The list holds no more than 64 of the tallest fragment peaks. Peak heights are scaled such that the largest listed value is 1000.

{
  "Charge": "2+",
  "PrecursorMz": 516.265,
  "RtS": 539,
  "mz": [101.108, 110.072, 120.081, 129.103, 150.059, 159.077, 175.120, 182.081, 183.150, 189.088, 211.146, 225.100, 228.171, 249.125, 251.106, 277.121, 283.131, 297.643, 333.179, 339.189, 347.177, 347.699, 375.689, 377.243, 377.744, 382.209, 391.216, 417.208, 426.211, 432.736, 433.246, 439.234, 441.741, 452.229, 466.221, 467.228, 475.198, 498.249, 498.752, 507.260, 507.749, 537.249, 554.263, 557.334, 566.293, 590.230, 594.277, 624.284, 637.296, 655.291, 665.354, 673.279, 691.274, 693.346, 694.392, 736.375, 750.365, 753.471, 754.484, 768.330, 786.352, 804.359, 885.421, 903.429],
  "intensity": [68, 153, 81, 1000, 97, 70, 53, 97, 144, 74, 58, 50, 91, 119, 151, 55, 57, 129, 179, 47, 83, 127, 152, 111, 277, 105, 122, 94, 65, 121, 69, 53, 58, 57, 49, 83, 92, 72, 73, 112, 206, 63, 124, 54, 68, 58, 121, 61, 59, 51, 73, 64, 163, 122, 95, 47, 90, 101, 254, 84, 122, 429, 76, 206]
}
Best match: KVITDHSTM
Certainty: confident
Not ruled out: -
Bonds covered: 8 of 8
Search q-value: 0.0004
Specificity: one end was not made by the enzyme
Stretches of unproven order: none
Interpreted peaks: 804.359 y7; 507.749 precursor-NH3 2+; 903.429 y8; 691.274 y6; 110.072 immonium H; 251.106 y2; 347.699 b6 2+; 786.352 y7-H2O; 391.216 b7 2+; 432.736 b8-H2O 2+; 507.260 precursor-H2O 2+; 382.209 b7-H2O 2+; 150.059 y1; 694.392 b6; 475.198 y4; 228.171 b2; 467.228 int ITDH; 885.421 y8-H2O; 101.108 a1; 211.146 b2-NH3; 590.230 y5; 441.741 b8 2+; 557.334 b5; 339.189 b6-NH3 2+

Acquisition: The sample was taken from Desulfofundulus sp. TPOSR. Sample details: strain: TPOSR (DSM 110707); genome: GCF_011393055.1; material: cells; treatment: methanol (20 mM) as electron donor; time: mid-exponential phase. Digestion was done with trypsin. The measurements used Orbitrap Exploris 480 as the mass spectrometer and HCD for fragmentation.